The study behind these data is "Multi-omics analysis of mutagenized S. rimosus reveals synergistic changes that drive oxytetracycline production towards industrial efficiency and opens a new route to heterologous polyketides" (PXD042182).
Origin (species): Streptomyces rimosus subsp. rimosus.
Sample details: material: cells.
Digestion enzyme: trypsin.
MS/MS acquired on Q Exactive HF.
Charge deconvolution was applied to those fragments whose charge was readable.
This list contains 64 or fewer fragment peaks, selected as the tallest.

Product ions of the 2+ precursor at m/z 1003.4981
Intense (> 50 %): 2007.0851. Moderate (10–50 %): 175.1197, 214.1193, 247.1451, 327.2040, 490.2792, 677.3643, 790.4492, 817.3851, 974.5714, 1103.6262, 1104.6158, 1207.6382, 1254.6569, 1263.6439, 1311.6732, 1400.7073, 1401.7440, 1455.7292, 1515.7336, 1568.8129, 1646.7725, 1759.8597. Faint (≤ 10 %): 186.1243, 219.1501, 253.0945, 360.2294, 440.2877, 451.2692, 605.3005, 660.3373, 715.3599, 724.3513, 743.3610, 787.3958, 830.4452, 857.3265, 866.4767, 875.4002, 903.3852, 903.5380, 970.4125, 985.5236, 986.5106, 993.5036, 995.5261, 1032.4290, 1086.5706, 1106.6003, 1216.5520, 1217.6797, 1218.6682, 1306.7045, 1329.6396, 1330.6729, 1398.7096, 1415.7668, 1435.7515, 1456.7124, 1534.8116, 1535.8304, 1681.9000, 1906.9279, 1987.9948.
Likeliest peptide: VFIMDHC[Carbamidomethyl]EALLPEYLR (secure, 99%)
Modified residues: carbamidomethylation on C7
Elemental formula: C91H140N22O25S2
Mass error: +0.8 ppm
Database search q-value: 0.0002
Observed mass: 2004.982 Da
Stretches of unproven order: P12-E13, Y14-L15
Identified fragments:
  175.1197 y1
  219.1501 a2
  247.1451 b2
  253.0945 internal DH
  360.2294 b3
  451.2692 y3
  660.3373 y5-NH3
  677.3643 y5
  715.3599 a6
  743.3610 b6
  790.4492 y6
  875.4002 a7
  903.3852 b7
  903.5380 y7
  974.5714 y8
  1032.4290 b8
  1216.5520 b10
  1263.6439 y10
  1329.6396 b11
  1400.7073 y11
  1515.7336 y12
  1646.7725 y13
  1759.8597 y14
  1906.9279 y15